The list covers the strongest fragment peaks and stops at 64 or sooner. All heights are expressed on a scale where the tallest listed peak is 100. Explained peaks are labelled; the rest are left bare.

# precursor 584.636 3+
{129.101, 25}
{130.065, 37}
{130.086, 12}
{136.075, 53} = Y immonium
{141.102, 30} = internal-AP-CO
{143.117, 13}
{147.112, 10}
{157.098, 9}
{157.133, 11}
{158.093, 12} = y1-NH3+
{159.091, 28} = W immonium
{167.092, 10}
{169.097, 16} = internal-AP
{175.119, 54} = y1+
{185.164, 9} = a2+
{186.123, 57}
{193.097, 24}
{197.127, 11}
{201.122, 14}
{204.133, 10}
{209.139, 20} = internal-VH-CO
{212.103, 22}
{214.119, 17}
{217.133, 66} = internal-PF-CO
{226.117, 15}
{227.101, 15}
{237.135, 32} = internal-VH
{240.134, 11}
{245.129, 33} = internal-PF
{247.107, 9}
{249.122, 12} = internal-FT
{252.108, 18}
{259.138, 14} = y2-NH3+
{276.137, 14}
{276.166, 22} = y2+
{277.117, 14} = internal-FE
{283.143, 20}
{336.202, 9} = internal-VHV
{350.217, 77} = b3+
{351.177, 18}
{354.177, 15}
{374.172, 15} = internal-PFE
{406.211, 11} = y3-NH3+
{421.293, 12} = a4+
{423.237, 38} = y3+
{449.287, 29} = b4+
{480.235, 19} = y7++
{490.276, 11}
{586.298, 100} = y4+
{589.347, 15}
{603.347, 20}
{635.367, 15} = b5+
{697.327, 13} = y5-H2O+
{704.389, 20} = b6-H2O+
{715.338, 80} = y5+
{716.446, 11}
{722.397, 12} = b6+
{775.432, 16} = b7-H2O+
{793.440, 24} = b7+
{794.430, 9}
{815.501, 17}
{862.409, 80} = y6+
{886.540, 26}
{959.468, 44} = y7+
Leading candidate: LVHVWSAPFEYFTR, 0.99
Modified residues: none | Formula: C86H118N20O20 | Explained intensity: 66% | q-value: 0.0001 | Protein: Respiratory nitrate reductase 2 gamma chain (narV, P0AF33) | Order taken from the database: L1-H3

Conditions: Derived from Escherichia coli. The digesting enzyme was trypsin. MS instrument: Q Exactive | fragmentation: HCD.